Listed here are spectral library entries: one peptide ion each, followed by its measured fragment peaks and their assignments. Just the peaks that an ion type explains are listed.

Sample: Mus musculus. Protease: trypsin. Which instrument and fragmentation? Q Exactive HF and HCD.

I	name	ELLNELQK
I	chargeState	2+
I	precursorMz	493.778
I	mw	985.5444
{215.138, 100} a2
{631.339, 63} y5
{258.143, 42} y2-NH3
{744.421, 41} y6
{357.176, 40} internal LNE
{244.092, 38} internal NE
{129.102, 35} y1-H2O
{275.171, 32} y2
{147.112, 32} y1
{257.160, 27} y2-H2O
{388.254, 25} y3
{130.086, 24} y1-NH3
{517.296, 23} y4
{243.133, 23} b2
{228.134, 22} internal LN
{614.311, 18} y5-NH3
{242.149, 18} internal LQ
{225.123, 18} b2-H2O
{581.291, 14} b5-H2O
{226.082, 11} internal NE-H2O
{499.287, 9} y4-H2O
{727.393, 8} y6-NH3
{470.261, 7} b4
{216.098, 6} internal NE-CO
{453.232, 5} b4-NH3
{485.235, 3} internal NELQ
Certainty: confident

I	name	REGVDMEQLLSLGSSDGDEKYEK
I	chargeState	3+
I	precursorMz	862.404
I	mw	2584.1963
{945.407, 100} b8
{1214.516, 86} y11
{1058.489, 69} b9
{1414.624, 43} y13
{817.345, 42} b7
{557.267, 36} b5
{688.308, 36} b6
{129.102, 35} y1-H2O
{868.402, 29} y7
{147.112, 27} y1
{409.176, 26} b7++
{529.748, 25} b9++
{173.128, 24} internal LS-CO
{1240.596, 24} b11-H2O
{1327.605, 22} y12
{201.122, 22} internal LS
{696.355, 22} y5
{1070.465, 21} y9
{473.211, 19} b8++
{1171.568, 19} b10
{1157.496, 18} y10
{1258.611, 18} b11
{130.086, 17} y1-NH3
{345.178, 17} internal SLGS
{258.143, 16} y2-H2O
{136.075, 15} immonium Y
{567.306, 14} y4
{629.802, 12} b11++
{983.419, 12} y8
{1527.698, 11} y14
{1052.461, 11} y9-H2O
{1196.502, 10} y11-H2O
Certainty: confident